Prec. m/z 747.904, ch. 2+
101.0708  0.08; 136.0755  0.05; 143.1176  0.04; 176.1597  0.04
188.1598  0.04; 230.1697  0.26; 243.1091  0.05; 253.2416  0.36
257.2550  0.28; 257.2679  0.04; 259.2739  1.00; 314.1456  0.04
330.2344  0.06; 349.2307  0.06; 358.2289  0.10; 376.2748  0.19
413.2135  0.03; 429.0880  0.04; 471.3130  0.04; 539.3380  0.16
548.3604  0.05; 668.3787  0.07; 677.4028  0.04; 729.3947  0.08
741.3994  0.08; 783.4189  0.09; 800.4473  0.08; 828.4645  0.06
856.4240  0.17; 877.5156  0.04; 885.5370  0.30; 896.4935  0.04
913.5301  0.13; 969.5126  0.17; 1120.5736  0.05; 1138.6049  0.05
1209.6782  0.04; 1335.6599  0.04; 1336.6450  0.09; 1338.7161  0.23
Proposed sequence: VAQNILDSDYK[+229.1629]
Certainty: confident, 99%
Next best: none
Calculated monoisotopic mass: 1493.7929 Da
Bonds covered: 6 of 10
Neutral mass: 1493.793 Da
Labelled peaks:
101.0708,immonium Q
136.0755,immonium Y
143.1176,a2
230.1697,cleaved tag
376.2748,y1
413.2135,b4
539.3380,y2
741.3994,y4
856.4240,y5
969.5126,y6

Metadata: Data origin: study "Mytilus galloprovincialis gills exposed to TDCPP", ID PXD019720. The specimen is from Mytilus galloprovincialis. enzyme=trypsin. Instrument used: LTQ Orbitrap Elite.